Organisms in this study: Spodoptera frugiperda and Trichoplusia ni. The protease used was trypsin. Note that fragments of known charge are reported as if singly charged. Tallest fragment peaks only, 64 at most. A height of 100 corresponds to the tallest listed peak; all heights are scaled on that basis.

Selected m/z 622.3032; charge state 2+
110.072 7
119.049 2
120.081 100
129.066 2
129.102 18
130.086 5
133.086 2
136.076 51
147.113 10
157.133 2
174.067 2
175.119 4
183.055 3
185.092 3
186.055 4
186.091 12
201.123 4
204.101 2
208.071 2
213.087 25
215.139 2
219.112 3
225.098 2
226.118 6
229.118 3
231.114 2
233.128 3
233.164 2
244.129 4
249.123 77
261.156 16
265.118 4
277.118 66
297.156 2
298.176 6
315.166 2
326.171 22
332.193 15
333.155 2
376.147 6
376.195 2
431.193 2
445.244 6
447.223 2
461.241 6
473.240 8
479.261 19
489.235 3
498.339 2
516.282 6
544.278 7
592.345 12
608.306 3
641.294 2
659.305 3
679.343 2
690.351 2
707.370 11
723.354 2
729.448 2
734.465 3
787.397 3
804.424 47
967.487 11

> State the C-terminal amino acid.
K, lysine.

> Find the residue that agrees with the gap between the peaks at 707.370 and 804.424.
Measured gap 97.054 versus residue mass 97.053: a match to proline (P).

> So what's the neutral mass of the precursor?
1242.592 Da, the result of (m/z minus 1.00728) times 2.

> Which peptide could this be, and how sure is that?
1. FEYPDIFANK - secure

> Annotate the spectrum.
{"y1": 147.113, "y2": 261.156, "y3": 332.193, "y4": 479.261, "y5": 592.345, "y6": 707.370, "y7": 804.424, "y8": 967.487, "b2": 277.118, "y1-H2O": 129.102, "y1-NH3": 130.086, "y2-NH3": 244.129, "y3-NH3": 315.166, "y6-NH3": 690.351, "y7-NH3": 787.397, "a2": 249.123, "PD-CO internal": 185.092, "DI-CO internal": 201.123, "PD internal": 213.087, "FA internal": 219.112, "DI internal": 229.118, "PDI internal": 326.171, "FAN internal": 333.155, "YPD internal": 376.147, "DIFA internal": 447.223, "PDIF internal": 473.240, "YPDI internal": 489.235, "PDIFA internal": 544.278, "F immonium": 120.081, "Y immonium": 136.076}